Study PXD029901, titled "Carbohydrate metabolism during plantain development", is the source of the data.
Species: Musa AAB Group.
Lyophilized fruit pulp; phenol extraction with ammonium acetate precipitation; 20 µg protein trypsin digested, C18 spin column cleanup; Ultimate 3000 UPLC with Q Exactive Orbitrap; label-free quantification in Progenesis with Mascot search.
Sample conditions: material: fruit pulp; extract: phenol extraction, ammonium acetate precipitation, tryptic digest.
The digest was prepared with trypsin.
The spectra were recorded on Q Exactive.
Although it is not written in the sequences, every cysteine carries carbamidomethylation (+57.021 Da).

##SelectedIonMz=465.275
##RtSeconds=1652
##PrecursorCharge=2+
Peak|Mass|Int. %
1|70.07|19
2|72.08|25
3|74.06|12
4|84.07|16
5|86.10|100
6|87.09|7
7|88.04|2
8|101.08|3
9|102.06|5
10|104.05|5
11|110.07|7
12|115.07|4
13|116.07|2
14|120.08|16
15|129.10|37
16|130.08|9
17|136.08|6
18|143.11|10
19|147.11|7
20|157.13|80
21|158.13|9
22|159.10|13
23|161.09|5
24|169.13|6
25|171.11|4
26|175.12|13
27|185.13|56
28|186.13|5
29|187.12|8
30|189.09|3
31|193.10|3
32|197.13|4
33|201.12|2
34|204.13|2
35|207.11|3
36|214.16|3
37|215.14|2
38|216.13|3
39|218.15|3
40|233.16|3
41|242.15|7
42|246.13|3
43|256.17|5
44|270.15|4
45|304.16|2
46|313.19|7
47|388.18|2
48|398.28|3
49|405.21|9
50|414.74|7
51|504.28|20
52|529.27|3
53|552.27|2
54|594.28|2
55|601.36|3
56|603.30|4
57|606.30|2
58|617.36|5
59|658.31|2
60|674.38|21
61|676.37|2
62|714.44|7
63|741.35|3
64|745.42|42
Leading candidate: AIAGIVTER, 50% / ALAGIVTER, 50%
Precursor neutral mass: 928.535 Da
Ions assigned (first sequence): {"72.08": "imm V", "74.06": "imm T", "86.10": "imm L/I", "102.06": "imm E", "157.13": "a2", "175.12": "y1", "185.13": "b2", "201.12": "internal VT", "242.15": "internal IAG", "256.17": "b3", "304.16": "y2", "313.19": "b4", "388.18": "y3-NH3", "405.21": "y3", "504.28": "y4", "617.36": "y5", "674.38": "y6", "745.42": "y7"}